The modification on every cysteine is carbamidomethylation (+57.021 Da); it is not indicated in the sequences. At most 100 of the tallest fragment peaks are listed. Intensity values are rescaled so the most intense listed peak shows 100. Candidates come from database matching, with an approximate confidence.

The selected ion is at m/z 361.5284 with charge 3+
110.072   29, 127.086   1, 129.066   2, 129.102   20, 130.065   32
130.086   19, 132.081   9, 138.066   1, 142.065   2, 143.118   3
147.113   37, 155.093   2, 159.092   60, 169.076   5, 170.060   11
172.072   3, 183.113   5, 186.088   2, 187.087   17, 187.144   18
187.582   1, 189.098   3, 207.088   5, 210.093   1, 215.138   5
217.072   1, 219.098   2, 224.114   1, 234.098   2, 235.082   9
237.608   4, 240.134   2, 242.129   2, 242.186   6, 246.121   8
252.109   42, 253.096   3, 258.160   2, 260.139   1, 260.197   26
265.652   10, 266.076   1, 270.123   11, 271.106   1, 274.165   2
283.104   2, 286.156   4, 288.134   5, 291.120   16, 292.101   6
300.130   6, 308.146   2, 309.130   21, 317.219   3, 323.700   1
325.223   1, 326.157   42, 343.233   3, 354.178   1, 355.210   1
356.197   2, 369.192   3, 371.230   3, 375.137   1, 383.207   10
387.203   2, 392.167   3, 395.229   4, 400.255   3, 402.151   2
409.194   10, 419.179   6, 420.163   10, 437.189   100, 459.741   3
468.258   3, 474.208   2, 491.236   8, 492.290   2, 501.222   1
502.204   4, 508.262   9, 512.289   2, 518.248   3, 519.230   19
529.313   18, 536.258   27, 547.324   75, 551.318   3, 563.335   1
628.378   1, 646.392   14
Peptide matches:
1. HNGQVWTLK: firm, 99%
Mods: none
Formula: C49H75N15O13
Intensity explained: 74%
Source protein: Protein kinase C-binding protein NELL1 (NELL1, Q92832)
Residues: 642-650
Measured neutral mass: 1081.563 Da
Order not shown by the fragments: H1-N2, W6-T7
Annotated peaks: 437.189 is b4+, 547.324 is y4+, 159.092 is imm. W, 252.109 is b2+, 147.113 is y1+, 110.072 is imm. H, 536.258 is b5+, 260.197 is y2+, 309.130 is b3+, 129.102 is y1-H2O+, 130.086 is y1-NH3+, 519.230 is b5-NH3+, 187.144 is internal TL-CO, 529.313 is y4-H2O+, 291.120 is b3-H2O+, 646.392 is y5+, 270.123 is internal WT-H2O, 409.194 is a4+, 265.652 is y4-NH3++, 420.163 is b4-NH3+, 508.262 is a5+, 235.082 is b2-NH3+, 242.186 is y2-H2O+, 419.179 is b4-H2O+, 292.101 is b3-NH3+, 300.130 is internal NGQ, 288.134 is internal WT, 215.138 is internal TL, 286.156 is internal VW, 172.072 is internal NG, 343.233 is y3-H2O+, 518.248 is b5-H2O+, 369.192 is internal VWT-H2O, 387.203 is internal VWT, 234.098 is b2-H2O+, 274.165 is y4++, 219.098 is b4++, 186.088 is internal GQ, 258.160 is internal VW-CO, 628.378 is y5-H2O+, 260.139 is internal WT-CO, 210.093 is b4-H2O++, 224.114 is a2+, 323.700 is y5++

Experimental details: The analysed material came from Homo sapiens. Enzyme used for proteolysis: trypsin. The spectra were recorded with HCD fragmentation.